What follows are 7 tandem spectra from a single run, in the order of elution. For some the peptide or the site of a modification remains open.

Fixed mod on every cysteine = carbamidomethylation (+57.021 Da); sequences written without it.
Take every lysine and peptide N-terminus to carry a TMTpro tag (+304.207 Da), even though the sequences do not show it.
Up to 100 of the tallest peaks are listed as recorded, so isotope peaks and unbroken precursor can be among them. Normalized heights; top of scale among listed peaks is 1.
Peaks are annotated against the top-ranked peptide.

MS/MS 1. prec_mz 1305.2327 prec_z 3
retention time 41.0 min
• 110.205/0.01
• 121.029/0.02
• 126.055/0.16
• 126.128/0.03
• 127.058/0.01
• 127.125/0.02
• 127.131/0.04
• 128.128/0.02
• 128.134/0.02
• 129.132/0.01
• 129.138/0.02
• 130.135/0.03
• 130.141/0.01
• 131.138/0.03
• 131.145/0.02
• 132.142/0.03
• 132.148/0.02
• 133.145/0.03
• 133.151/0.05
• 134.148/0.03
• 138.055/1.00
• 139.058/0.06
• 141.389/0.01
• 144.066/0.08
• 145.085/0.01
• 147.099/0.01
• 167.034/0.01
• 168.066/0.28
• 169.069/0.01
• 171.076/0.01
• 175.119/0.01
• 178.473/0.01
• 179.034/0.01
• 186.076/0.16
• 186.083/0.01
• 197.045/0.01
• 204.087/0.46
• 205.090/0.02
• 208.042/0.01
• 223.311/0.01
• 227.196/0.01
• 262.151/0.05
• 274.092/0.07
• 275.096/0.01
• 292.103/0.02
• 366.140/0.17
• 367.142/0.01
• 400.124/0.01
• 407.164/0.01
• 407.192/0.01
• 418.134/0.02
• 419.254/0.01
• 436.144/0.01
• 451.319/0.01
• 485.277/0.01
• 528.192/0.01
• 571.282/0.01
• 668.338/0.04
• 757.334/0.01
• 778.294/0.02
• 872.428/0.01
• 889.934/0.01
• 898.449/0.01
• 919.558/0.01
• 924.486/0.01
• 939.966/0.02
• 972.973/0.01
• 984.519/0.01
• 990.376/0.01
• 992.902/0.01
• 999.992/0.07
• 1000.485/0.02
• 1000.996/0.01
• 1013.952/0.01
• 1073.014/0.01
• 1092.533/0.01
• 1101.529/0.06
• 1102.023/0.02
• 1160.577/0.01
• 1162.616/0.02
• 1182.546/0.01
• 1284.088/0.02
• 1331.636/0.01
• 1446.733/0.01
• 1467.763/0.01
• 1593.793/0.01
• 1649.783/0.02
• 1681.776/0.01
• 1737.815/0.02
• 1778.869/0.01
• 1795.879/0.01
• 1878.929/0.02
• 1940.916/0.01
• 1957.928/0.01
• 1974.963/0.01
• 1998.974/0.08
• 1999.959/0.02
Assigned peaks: reporter 126.128; reporter 127.125; reporter 127.131; reporter 128.128; reporter 128.134; reporter 129.132; reporter 129.138; reporter 130.135; reporter 130.141; reporter 131.138; reporter 131.145; reporter 132.142; reporter 132.148; reporter 133.145; reporter 133.151; reporter 134.148; HexNAc fragment 138.055; HexNAc fragment M+1 139.058; HexNAc fragment 144.066; HexNAc-2H2O 168.066; HexNAc-2H2O M+1 169.069; HexNAc-H2O 186.076; HexNAc 204.087; HexNAc M+1 205.090; y2 262.151; HexHexNAc 366.140; HexHexNAc M+1 367.142; int(PPPD) 407.192; y5 571.282; y6 668.338; Y1²⁺ 999.992; Y1²⁺ M+1 1000.485; y10 1101.529; Y3²⁺ 1182.546; Y1 1998.974
What it could be:
#1 FENQTGFPPPDSR with an N-glycan of about 2118 Da, composition not settled (confidence 0.90)

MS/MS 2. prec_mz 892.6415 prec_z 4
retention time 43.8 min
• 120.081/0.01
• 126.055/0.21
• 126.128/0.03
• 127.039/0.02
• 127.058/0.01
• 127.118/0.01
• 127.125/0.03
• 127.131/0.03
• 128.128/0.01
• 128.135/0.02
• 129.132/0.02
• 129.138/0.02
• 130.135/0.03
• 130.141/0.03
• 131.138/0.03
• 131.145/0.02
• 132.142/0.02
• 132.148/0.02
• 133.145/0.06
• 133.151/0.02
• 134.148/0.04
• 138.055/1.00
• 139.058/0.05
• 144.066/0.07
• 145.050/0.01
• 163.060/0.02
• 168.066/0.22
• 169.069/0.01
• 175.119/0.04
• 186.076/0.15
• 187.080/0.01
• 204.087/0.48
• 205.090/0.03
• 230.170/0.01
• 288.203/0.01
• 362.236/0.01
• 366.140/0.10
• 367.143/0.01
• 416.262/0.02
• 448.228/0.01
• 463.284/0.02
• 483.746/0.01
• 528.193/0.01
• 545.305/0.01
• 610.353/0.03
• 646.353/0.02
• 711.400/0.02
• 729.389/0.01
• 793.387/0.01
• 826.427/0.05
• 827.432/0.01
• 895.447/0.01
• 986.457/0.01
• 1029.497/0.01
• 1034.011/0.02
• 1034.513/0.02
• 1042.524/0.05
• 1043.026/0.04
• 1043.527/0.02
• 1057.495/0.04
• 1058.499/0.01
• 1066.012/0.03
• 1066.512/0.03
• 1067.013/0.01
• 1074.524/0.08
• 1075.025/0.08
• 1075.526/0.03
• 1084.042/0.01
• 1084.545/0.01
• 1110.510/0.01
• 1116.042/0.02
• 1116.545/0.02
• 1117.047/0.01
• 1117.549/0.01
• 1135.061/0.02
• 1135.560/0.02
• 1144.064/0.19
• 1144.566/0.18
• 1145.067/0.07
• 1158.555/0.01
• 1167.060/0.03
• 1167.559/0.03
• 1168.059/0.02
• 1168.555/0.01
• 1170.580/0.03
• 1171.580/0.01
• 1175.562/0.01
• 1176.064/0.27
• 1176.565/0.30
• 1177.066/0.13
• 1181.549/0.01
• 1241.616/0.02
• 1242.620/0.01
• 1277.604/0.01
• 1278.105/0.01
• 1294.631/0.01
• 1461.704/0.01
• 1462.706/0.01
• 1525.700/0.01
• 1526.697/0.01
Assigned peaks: reporter 126.128; reporter 127.118; reporter 127.125; reporter 127.131; reporter 128.128; reporter 128.135; reporter 129.132; reporter 129.138; reporter 130.135; reporter 130.141; reporter 131.138; reporter 131.145; reporter 132.142; reporter 132.148; reporter 133.145; reporter 133.151; reporter 134.148; HexNAc fragment 138.055; HexNAc fragment M+1 139.058; HexNAc fragment 144.066; HexNAc-2H2O 168.066; HexNAc-2H2O M+1 169.069; y1 175.119; HexNAc-H2O 186.076; HexNAc-H2O M+1 187.080; HexNAc 204.087; HexNAc M+1 205.090; b1 362.236; HexHexNAc 366.140; HexHexNAc M+1 367.143; y3 416.262; b2 463.284; Hex2HexNAc 528.193; y4 545.305; b3 610.353; y5 646.353; b4 711.400; y6-CH4SO 729.389; b5 826.427; b5 M+1 827.432; a7 1029.497; b7 1057.495; b7 M+1 1058.499; y9-NH3 1074.524; y9-NH3 M+1 1075.526; b8 1170.580; b8 M+1 1171.580; Y1²⁺ 1176.064; Y1²⁺ M+1 1176.565; Y1²⁺ M+2 1177.066; b9 1241.616; b9 M+1 1242.620; Y2²⁺ 1277.604; Y2²⁺ M+1 1278.105
What it could be:
#1 GTFTDCALAN[Glycan:HexNAc3Hex5]M[Oxidation]TEQIR (confidence 0.90)
Mass error: +1.0 ppm; Species: Homo sapiens

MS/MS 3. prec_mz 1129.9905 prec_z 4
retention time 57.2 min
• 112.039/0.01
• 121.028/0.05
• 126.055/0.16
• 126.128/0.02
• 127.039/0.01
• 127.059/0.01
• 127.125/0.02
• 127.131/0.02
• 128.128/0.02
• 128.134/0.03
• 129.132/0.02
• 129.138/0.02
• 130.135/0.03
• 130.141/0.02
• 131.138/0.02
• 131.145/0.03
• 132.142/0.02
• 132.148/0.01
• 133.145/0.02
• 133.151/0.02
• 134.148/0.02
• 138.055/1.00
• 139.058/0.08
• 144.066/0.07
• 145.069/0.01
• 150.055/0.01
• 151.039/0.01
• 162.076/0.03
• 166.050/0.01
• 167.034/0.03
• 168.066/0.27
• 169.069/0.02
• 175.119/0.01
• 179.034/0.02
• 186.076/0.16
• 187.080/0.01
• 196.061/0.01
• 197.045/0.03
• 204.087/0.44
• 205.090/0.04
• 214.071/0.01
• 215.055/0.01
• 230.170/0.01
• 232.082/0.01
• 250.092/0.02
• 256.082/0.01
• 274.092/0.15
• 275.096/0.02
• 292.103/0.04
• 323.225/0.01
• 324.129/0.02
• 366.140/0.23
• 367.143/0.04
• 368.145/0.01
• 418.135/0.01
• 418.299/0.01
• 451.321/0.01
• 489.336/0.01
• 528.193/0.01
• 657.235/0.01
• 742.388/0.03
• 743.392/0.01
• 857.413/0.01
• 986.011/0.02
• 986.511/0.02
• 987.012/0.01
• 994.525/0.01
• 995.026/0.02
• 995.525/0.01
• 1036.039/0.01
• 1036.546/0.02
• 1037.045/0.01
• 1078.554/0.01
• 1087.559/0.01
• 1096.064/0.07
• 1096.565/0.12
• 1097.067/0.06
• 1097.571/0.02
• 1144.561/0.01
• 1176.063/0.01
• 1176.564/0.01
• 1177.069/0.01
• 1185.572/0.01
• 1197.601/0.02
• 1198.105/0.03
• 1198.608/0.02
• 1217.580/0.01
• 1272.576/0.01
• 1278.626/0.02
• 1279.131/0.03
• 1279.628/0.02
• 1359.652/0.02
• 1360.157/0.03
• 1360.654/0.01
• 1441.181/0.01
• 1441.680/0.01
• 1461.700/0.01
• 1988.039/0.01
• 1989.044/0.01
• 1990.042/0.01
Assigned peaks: reporter 126.128; reporter 127.125; reporter 127.131; reporter 128.128; reporter 128.134; reporter 129.132; reporter 129.138; reporter 130.135; reporter 130.141; reporter 131.138; reporter 131.145; reporter 132.142; reporter 132.148; reporter 133.145; reporter 133.151; reporter 134.148; HexNAc fragment 138.055; HexNAc fragment M+1 139.058; HexNAc fragment 144.066; HexNAc fragment M+1 145.069; HexNAc-2H2O 168.066; HexNAc-2H2O M+1 169.069; y1 175.119; HexNAc-H2O 186.076; HexNAc-H2O M+1 187.080; HexNAc 204.087; HexNAc M+1 205.090; NeuAc-H2O 274.092; NeuAc-H2O M+1 275.096; NeuAc 292.103; HexHexNAc 366.140; HexHexNAc M+1 367.143; HexHexNAc M+2 368.145; b1 418.299; Hex2HexNAc 528.193; y5 742.388; y5 M+1 743.392; Y0²⁺ 994.525; Y0²⁺ M+1 995.026; Y0²⁺ M+2 995.525; Y1²⁺ 1096.064; Y1²⁺ M+1 1096.565; Y1²⁺ M+2 1097.067; Y1²⁺ M+3 1097.571; Y2²⁺ 1197.601; Y2²⁺ M+1 1198.105; Y2²⁺ M+2 1198.608; Y3²⁺ 1278.626; Y3²⁺ M+1 1279.131; Y3²⁺ M+2 1279.628; Y4²⁺ 1359.652; Y4²⁺ M+1 1360.157; Y4²⁺ M+2 1360.654
What it could be:
#1 LAN[Glycan:HexNAc4Hex7NeuAc2]LTQGEDQYYLR (confidence 0.90)
Mass error: +4.7 ppm; Species: Homo sapiens

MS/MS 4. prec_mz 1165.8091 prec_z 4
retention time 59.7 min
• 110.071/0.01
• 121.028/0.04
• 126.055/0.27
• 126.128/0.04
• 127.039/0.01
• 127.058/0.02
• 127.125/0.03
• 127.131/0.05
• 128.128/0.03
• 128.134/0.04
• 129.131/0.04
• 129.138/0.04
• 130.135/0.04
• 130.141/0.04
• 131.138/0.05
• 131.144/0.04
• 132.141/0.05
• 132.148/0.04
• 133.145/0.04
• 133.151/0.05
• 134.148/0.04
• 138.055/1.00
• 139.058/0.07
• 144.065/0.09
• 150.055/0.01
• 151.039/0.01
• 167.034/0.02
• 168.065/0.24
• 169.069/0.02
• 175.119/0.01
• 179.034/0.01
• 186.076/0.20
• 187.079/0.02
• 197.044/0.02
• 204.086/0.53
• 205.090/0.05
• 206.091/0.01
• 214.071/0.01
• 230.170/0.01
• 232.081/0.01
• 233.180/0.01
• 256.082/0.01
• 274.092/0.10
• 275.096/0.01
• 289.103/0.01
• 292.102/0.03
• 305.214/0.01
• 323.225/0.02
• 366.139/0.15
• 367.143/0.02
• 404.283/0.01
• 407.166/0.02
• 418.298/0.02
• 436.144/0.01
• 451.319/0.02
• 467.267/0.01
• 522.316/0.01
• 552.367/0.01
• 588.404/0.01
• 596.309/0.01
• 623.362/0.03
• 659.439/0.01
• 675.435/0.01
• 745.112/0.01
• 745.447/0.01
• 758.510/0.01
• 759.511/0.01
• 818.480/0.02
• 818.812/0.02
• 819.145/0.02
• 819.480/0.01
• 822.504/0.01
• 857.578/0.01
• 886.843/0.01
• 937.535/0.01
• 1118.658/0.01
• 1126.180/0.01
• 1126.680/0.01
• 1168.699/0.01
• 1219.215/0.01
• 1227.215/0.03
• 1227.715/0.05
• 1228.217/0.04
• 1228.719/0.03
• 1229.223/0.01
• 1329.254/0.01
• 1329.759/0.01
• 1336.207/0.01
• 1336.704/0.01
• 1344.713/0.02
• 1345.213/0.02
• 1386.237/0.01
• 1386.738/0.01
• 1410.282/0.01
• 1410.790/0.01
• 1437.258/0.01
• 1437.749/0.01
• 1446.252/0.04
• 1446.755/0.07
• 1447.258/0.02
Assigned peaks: none
What it could be: no reliable match

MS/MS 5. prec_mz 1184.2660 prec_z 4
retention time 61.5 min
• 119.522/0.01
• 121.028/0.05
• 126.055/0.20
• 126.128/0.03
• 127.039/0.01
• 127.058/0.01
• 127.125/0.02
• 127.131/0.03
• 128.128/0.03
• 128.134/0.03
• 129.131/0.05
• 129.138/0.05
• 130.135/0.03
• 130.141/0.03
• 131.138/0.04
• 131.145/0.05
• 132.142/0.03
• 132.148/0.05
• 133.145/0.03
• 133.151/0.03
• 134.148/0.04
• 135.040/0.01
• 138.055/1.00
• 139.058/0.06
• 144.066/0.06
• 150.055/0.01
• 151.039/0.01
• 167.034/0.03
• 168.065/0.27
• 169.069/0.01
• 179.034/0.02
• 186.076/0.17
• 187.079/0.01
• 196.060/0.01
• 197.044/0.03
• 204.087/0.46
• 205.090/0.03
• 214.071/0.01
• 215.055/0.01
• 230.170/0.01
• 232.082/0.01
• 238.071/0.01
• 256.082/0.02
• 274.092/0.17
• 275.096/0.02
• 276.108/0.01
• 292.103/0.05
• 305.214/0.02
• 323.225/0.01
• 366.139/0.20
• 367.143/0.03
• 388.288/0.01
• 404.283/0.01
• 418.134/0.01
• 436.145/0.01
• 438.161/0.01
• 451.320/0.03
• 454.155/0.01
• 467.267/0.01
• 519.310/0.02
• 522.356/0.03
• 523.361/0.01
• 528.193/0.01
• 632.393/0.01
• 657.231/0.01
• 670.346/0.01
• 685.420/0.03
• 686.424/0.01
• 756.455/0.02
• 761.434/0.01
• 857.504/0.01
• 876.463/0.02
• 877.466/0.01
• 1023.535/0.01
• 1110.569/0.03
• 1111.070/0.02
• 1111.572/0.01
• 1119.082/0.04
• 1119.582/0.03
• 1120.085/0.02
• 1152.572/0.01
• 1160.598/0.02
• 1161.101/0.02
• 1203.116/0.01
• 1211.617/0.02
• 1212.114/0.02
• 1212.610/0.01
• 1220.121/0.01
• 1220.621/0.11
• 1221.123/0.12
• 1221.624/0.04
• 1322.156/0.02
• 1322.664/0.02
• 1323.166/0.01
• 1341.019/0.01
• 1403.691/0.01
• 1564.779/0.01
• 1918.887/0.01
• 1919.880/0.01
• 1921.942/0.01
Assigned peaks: reporter 126.128; reporter 127.125; reporter 127.131; reporter 128.128; reporter 128.134; reporter 129.131; reporter 129.138; reporter 130.135; reporter 130.141; reporter 131.138; reporter 131.145; reporter 132.142; reporter 132.148; reporter 133.145; reporter 133.151; reporter 134.148; HexNAc fragment 138.055; HexNAc fragment M+1 139.058; HexNAc fragment 144.066; HexNAc-2H2O 168.065; HexNAc-2H2O M+1 169.069; HexNAc-H2O 186.076; HexNAc-H2O M+1 187.079; HexNAc 204.087; HexNAc M+1 205.090; NeuAc-H2O 274.092; NeuAc-H2O M+1 275.096; NeuAc 292.103; cleaved tag 305.214; HexHexNAc 366.139; HexHexNAc M+1 367.143; b1 404.283; y1 451.320; b2 519.310; y2 522.356; y2 M+1 523.361; y3 685.420; y3 M+1 686.424; y4 756.455; b4 761.434; b5 876.463; b5 M+1 877.466; Y0²⁺ 1119.082; Y0²⁺ M+1 1119.582; Y0²⁺ M+2 1120.085; b7 1152.572; Y1²⁺ 1220.621; Y1²⁺ M+1 1221.123; Y1²⁺ M+2 1221.624; Y2²⁺ 1322.156; Y2²⁺ M+1 1322.664; Y2²⁺ M+2 1323.166
What it could be:
#1 VDLEDFEN[Glycan:HexNAc4Hex5NeuAc3]NTAYAK as its M+1 isotope (confidence 0.90)
Species: Homo sapiens

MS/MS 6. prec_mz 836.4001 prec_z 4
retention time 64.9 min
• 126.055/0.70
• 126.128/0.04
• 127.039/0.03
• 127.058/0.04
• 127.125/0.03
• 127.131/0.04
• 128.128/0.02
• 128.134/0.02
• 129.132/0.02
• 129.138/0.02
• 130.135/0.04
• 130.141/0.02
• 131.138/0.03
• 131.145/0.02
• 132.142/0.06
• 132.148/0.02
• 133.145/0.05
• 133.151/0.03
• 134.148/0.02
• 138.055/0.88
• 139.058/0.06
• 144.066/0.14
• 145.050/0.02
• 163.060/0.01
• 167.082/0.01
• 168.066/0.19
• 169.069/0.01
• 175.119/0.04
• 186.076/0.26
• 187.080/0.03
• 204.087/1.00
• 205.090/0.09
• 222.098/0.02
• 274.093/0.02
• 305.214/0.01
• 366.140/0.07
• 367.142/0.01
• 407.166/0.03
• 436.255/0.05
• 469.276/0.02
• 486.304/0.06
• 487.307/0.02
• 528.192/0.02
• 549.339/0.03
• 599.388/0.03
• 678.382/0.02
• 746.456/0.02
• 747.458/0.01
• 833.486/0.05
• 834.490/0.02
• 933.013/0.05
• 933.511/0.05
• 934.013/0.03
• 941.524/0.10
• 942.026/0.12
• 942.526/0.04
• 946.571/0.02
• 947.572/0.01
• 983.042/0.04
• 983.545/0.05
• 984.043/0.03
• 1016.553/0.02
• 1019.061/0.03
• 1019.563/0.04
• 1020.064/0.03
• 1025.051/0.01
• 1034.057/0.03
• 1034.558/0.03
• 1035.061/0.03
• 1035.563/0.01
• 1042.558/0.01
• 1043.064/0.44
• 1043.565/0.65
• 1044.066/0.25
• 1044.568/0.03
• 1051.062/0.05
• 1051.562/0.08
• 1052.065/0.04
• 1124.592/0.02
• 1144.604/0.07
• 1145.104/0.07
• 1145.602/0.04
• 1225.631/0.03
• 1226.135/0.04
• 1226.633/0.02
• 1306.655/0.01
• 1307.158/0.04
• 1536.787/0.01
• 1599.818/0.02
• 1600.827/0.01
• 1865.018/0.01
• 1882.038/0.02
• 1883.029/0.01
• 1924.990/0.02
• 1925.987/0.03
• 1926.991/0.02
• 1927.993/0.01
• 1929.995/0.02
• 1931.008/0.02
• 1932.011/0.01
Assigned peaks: reporter 126.128; reporter 127.125; reporter 127.131; reporter 128.128; reporter 128.134; reporter 129.132; reporter 129.138; reporter 130.135; reporter 130.141; reporter 131.138; reporter 131.145; reporter 132.142; reporter 132.148; reporter 133.145; reporter 133.151; reporter 134.148; HexNAc fragment 138.055; HexNAc fragment M+1 139.058; HexNAc fragment 144.066; HexNAc-2H2O 168.066; HexNAc-2H2O M+1 169.069; y1 175.119; HexNAc-H2O 186.076; HexNAc-H2O M+1 187.080; HexNAc 204.087; HexNAc M+1 205.090; cleaved tag 305.214; HexHexNAc 366.140; HexHexNAc M+1 367.142; b1 436.255; y4-NH3 469.276; y4 486.304; y4 M+1 487.307; Hex2HexNAc 528.192; b2 549.339; y5 599.388; b3 678.382; y6 746.456; y6 M+1 747.458; y7 833.486; y7 M+1 834.490; Y0²⁺ 941.524; Y0²⁺ M+1 942.026; Y0²⁺ M+2 942.526; y8 946.571; y8 M+1 947.572; Y1²⁺ 1043.064; Y1²⁺ M+1 1043.565; Y1²⁺ M+2 1044.066; Y1²⁺ M+3 1044.568; Y2²⁺ 1144.604; Y2²⁺ M+1 1145.104; Y2²⁺ M+2 1145.602; Y3²⁺ 1225.631; Y3²⁺ M+1 1226.135; Y3²⁺ M+2 1226.633; Y4²⁺ 1306.655; Y4²⁺ M+1 1307.158; Y0 1882.038; Y0 M+1 1883.029
What it could be:
#1 MIEN[Glycan:HexNAc4Hex4]GSLSFLPTLR (confidence 0.90)
Mass error: +2.1 ppm; Species: Homo sapiens

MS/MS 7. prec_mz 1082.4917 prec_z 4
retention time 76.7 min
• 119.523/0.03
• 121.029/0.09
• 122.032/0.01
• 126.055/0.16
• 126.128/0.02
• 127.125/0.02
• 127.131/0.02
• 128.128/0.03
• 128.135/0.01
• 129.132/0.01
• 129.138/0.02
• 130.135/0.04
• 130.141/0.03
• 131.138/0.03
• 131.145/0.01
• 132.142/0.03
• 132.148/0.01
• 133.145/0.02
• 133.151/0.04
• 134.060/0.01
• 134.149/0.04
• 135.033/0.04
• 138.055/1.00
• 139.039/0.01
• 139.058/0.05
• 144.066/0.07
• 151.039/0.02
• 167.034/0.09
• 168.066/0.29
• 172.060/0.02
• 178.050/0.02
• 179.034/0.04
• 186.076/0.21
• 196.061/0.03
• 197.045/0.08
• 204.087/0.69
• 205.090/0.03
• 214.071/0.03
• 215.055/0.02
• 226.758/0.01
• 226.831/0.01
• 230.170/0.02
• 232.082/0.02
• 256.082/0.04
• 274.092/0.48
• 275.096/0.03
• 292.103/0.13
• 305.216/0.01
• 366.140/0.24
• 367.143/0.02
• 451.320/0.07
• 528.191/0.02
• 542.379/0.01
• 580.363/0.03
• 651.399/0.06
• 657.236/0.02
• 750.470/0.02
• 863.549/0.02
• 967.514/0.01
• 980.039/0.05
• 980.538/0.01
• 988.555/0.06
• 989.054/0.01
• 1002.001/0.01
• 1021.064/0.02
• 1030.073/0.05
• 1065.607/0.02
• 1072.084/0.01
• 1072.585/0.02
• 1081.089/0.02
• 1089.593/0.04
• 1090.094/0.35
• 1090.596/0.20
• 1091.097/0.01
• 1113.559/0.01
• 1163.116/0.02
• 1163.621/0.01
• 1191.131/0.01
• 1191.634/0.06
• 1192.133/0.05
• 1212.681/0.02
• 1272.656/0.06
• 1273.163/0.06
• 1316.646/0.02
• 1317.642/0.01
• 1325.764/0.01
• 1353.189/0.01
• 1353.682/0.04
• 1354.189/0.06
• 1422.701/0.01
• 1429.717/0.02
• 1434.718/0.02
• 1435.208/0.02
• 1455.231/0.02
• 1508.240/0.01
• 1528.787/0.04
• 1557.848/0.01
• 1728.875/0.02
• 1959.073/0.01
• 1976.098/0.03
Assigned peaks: reporter 126.128; reporter 127.125; reporter 127.131; reporter 128.128; reporter 128.135; reporter 129.132; reporter 129.138; reporter 130.135; reporter 130.141; reporter 131.138; reporter 131.145; reporter 132.142; reporter 132.148; reporter 133.145; reporter 133.151; reporter 134.149; HexNAc fragment 138.055; HexNAc fragment M+1 139.058; HexNAc fragment 144.066; HexNAc-2H2O 168.066; HexNAc-H2O 186.076; HexNAc 204.087; HexNAc M+1 205.090; NeuAc-H2O 274.092; NeuAc-H2O M+1 275.096; NeuAc 292.103; cleaved tag 305.216; HexHexNAc 366.140; HexHexNAc M+1 367.143; y1 451.320; Hex2HexNAc 528.191; y2 580.363; y3 651.399; HexHexNAcNeuAc 657.236; y4 750.470; y5 863.549; Y0²⁺ 988.555; Y0²⁺ M+1 989.054; y7 1065.607; Y1²⁺ 1090.094; Y1²⁺ M+1 1090.596; Y1²⁺ M+2 1091.097; Y1+Fuc²⁺ 1163.116; Y1+Fuc²⁺ M+1 1163.621; Y2²⁺ 1191.634; Y2²⁺ M+1 1192.133; y8 1212.681; Y3²⁺ 1272.656; Y3²⁺ M+1 1273.163; y9 1325.764; Y4²⁺ 1353.682; Y4²⁺ M+1 1354.189; Y5²⁺ 1434.718; Y5²⁺ M+1 1435.208; y11 1557.848; Y0 1976.098
What it could be:
#1 N[Glycan:HexNAc4Hex5Fuc1NeuAc2]MTLFSDLVAEK (confidence 0.90)
Mass error: +3.0 ppm; Species: Homo sapiens

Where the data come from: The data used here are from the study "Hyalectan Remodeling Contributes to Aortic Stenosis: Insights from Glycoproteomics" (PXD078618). Organism of origin: Homo sapiens. Experimental condition: material: aortic valve leaflet; extract: guanidine HCl extract, glycopeptide enriched (HILIC-Z); multiplexed groups: control valve, noncalcified and calcified regions of diseased valve, pooled reference. Digested with trypsin. Instrument: Orbitrap Ascend (fragmentation by HCD).